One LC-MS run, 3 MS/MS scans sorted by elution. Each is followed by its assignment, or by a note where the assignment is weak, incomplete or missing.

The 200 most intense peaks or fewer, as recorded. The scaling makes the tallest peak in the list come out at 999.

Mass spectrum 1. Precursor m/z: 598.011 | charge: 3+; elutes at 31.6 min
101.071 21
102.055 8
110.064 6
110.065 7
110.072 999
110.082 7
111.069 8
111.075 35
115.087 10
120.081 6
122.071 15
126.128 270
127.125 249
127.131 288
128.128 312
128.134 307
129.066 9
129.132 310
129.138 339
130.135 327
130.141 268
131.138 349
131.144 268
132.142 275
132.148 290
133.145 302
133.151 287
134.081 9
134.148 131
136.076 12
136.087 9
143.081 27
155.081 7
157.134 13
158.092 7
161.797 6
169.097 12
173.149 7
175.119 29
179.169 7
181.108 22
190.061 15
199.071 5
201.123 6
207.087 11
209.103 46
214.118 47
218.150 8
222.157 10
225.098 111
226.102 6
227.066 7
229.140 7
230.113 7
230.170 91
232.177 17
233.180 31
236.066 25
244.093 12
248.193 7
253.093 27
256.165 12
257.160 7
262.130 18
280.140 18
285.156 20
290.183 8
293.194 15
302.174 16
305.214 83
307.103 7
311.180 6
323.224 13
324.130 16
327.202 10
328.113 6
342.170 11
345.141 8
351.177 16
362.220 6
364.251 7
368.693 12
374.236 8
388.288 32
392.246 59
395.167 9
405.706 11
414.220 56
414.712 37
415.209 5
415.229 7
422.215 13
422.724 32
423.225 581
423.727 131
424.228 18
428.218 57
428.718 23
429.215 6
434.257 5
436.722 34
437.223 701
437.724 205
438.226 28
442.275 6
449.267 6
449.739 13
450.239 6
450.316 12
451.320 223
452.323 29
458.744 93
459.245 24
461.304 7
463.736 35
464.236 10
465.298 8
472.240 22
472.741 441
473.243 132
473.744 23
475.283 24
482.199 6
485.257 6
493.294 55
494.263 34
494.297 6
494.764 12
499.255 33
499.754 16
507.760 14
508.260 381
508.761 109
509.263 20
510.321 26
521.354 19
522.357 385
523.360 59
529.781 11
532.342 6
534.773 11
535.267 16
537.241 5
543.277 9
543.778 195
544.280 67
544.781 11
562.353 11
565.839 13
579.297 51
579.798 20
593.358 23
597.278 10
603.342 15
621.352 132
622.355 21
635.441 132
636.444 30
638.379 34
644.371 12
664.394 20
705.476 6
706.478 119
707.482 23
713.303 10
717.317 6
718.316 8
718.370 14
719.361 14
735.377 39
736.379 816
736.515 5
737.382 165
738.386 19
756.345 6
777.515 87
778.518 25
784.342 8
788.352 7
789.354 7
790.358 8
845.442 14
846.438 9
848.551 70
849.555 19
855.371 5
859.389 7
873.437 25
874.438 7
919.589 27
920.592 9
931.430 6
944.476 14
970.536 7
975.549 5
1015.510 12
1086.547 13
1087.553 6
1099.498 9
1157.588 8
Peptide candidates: none found
Observed mass: 1791.011 Da

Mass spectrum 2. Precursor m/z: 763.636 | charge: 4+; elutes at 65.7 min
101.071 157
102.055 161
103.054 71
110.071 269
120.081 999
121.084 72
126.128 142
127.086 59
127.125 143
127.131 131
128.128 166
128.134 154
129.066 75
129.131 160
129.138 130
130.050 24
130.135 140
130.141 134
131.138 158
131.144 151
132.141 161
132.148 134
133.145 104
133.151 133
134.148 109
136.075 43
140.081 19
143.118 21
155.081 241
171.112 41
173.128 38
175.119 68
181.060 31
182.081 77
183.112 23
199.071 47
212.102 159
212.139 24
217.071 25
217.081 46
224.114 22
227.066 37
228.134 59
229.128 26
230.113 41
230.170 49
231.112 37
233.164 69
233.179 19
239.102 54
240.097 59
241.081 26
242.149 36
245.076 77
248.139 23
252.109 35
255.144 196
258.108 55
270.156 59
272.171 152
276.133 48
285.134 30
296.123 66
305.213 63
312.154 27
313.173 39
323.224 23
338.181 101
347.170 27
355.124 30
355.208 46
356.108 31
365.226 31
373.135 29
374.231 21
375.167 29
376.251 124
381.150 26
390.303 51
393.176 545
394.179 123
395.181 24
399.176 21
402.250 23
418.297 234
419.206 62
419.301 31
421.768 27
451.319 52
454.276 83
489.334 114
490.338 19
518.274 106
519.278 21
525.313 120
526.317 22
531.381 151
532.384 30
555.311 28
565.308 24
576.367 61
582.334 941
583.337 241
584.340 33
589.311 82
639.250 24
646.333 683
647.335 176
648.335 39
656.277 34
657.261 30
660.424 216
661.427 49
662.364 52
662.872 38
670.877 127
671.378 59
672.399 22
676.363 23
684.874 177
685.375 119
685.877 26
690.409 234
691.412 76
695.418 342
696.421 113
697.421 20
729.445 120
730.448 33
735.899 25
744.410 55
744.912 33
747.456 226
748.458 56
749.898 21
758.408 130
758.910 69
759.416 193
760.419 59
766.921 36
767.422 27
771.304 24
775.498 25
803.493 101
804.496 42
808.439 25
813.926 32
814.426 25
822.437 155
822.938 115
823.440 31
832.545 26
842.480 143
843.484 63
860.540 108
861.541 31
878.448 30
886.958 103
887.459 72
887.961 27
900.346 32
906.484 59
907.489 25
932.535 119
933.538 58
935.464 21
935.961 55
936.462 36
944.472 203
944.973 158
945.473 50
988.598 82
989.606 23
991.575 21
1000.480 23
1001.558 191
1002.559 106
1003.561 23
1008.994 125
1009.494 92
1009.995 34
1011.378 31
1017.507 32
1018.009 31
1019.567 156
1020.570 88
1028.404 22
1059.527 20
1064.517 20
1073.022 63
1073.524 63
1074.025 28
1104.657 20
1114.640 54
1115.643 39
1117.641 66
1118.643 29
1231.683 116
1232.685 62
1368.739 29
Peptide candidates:
1. [+304.2071]-LLESLQENHFQEDEQFLGAVM[+15.9949]PR as its M+1 isotope, 99%
Bonds covered: 22 of 22; Protein: Selenide, water dikinase 1 (SEPHS1, P49903); Observed mass: 3050.515 Da (M+1 peak)
What each peak is: 175.119 y1, 272.171 y2, 419.206 y3, 518.274 y4, 589.311 y5, 646.333 y6, 759.416 y7, 906.484 y8, 418.297 b1, 531.381 b2, 660.424 b3, 747.456 b4, 860.540 b5, 988.598 b6, 1117.641 b7, 1231.683 b8, 1368.739 b9, 684.874 b9++, 758.408 b10++, 822.437 b11++, 886.958 b12++, 944.472 b13++, 1008.994 b14++, 1073.022 b15++, 255.144 y2-NH3, 355.208 y3-CH4SO, 454.276 y4-CH4SO, 525.313 y5-CH4SO, 582.334 y6-CH4SO, 695.418 y7-CH4SO, 1017.507 y9-NH3, 729.445 b4-H2O, 676.363 b9-NH3++, 749.898 b10-NH3++, 813.926 b11-NH3++, 878.448 b12-NH3++, 935.464 b13-H2O++, 935.961 b13-NH3++, 1000.480 b14-NH3++, 1064.517 b15-NH3++, 390.303 a1, 832.545 a5, 129.066 int GA, 143.118 int LG-CO, 171.112 int LG, 199.071 int ES-H2O, 217.081 int ES, 224.114 int NH-CO, 227.066 int ED-H2O, 228.134 int GAV, 230.113 int QE-CO, 240.097 int QE-H2O, 242.149 int LQ, 245.076 int ED, 248.139 int FQ-CO, 252.109 int NH, 258.108 int QE, 276.133 int FQ, 285.134 int HF, 355.124 int QED-H2O, 373.135 int QED, 375.167 int GAVM[+15.9949], 381.150 int ENH, 399.176 int NHF, 101.071 Q immonium, 102.055 E immonium, 110.071 H immonium, 120.081 F immonium, 305.213 intact tag, 126.128 reporter, 127.125 reporter, 127.131 reporter, 128.128 reporter, 128.134 reporter, 129.131 reporter, 129.138 reporter, 130.135 reporter, 130.141 reporter, 131.138 reporter, 131.144 reporter, 132.141 reporter, 132.148 reporter, 133.145 reporter, 133.151 reporter, 134.148 reporter, 121.084 F immonium 13C, 419.301 b1 13C, 519.278 y4 13C, 526.317 y5-CH4SO 13C, 532.384 b2 13C, 583.337 y6-CH4SO 13C, 584.340 y6-CH4SO 13C2, 647.335 y6 13C, 648.335 y6 13C2, 661.427 b3 13C, 685.375 b9++ 13C, 685.877 b9++ 13C2, 696.421 y7-CH4SO 13C, 697.421 y7-CH4SO 13C2, 730.448 b4-H2O 13C, 748.458 b4 13C, 758.910 b10++ 13C, 760.419 y7 13C, 814.426 b11-NH3++ 13C, 822.938 b11++ 13C, 823.440 b11++ 13C2, 861.541 b5 13C, 887.459 b12++ 13C, 887.961 b12++ 13C2, 907.489 y8 13C, 936.462 b13-NH3++ 13C, 944.973 b13++ 13C, 945.473 b13++ 13C2, 989.606 b6 13C, 1009.494 b14++ 13C, 1009.995 b14++ 13C2, 1073.524 b15++ 13C, 1074.025 b15++ 13C2, 1118.643 b7 13C, 1232.685 b8 13C

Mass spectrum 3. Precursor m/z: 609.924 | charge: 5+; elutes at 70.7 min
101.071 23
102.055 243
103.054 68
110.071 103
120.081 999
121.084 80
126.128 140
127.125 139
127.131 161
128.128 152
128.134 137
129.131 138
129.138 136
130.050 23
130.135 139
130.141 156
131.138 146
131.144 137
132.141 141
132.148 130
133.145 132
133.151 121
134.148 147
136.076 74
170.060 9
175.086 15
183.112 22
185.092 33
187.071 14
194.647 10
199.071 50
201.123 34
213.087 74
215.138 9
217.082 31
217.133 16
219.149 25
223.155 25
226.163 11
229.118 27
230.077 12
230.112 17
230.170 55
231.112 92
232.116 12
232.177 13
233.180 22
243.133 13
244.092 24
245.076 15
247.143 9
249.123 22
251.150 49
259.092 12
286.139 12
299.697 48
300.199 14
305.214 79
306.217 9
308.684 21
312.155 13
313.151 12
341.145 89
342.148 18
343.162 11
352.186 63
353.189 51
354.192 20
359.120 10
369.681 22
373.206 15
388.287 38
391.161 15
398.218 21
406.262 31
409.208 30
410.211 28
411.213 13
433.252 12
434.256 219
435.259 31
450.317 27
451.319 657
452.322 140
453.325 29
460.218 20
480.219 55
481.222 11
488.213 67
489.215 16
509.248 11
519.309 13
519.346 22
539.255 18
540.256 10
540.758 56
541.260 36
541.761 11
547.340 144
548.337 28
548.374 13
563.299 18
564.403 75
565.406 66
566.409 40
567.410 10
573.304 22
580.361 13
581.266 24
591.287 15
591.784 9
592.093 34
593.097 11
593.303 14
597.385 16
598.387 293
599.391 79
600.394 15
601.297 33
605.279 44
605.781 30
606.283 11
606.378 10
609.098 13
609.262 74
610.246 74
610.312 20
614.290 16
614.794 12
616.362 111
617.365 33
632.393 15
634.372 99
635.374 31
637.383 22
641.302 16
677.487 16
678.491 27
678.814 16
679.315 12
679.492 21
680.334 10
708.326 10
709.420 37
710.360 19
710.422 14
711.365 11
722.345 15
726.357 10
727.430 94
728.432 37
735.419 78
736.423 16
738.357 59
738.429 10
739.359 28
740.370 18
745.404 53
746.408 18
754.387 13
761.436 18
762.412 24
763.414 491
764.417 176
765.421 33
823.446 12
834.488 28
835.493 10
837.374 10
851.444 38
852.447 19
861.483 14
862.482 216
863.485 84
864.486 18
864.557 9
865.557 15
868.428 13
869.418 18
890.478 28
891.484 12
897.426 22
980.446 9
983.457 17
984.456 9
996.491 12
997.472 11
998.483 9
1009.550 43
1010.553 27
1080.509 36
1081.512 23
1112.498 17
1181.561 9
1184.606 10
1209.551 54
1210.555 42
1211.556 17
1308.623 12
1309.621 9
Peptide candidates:
1. [+304.2071]-EISEVFPDQFIHLGGDEVEFK[+304.2071] as its M+2 isotope, 90%
Bonds covered: 10 of 20; Protein: Beta-hexosaminidase subunit beta (HEXB, P07686); Observed mass: 3044.584 Da (M+2 peak)
What each peak is: 451.319 y1, 226.163 y1++, 598.387 y2, 299.697 y2++, 727.430 y3, 1184.606 y8, 434.256 b1, 547.340 b2, 634.372 b3, 763.414 b4, 862.482 b5, 1009.550 b6, 709.420 y3-H2O, 616.362 b3-H2O, 745.404 b4-H2O, 406.262 a1, 519.346 a2, 606.378 a3, 735.419 a4, 834.488 a5, 183.112 int IS-H2O, 185.092 int PD-CO, 199.071 int SE-H2O, 201.123 int IS, 213.087 int PD, 217.082 int SE, 219.149 int VF-CO, 223.155 int IH-CO, 229.118 int EV, 230.077 int GGD, 244.092 int DQ, 245.076 int DE, 247.143 int VF, 251.150 int IH, 341.145 int PDQ, 343.162 int LGGD, 359.120 int GGDE, 391.161 int DQF, 398.218 int FIH, 488.213 int FPDQ, 601.297 int PDQFI, 738.357 int PDQFIH, 101.071 Q immonium, 102.055 E immonium, 110.071 H immonium, 120.081 F immonium, 305.214 intact tag, 126.128 reporter, 127.125 reporter, 127.131 reporter, 128.128 reporter, 128.134 reporter, 129.131 reporter, 129.138 reporter, 130.135 reporter, 130.141 reporter, 131.138 reporter, 131.144 reporter, 132.141 reporter, 132.148 reporter, 133.145 reporter, 133.151 reporter, 134.148 reporter, 121.084 F immonium 13C, 300.199 y2++ 13C, 306.217 intact tag 13C, 342.148 int PDQ 13C, 435.259 b1 13C, 452.322 y1 13C, 453.325 y1 13C2, 489.215 int FPDQ 13C, 599.391 y2 13C, 600.394 y2 13C2, 617.365 b3-H2O 13C, 635.374 b3 13C, 710.422 y3-H2O 13C, 728.432 y3 13C, 736.423 a4 13C, 739.359 int PDQFIH 13C, 746.408 b4-H2O 13C, 764.417 b4 13C, 765.421 b4 13C2, 835.493 a5 13C, 863.485 b5 13C, 864.486 b5 13C2, 1010.553 b6 13C

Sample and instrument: The sample is from Homo sapiens. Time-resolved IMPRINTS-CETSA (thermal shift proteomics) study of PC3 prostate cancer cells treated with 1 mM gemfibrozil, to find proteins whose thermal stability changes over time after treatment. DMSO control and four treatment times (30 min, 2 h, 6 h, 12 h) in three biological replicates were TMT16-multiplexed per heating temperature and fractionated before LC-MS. The sample: strain: PC3; fraction: 8. Protease for the digest: trypsin. MS2 spectra: HCD, acquired on Q Exactive.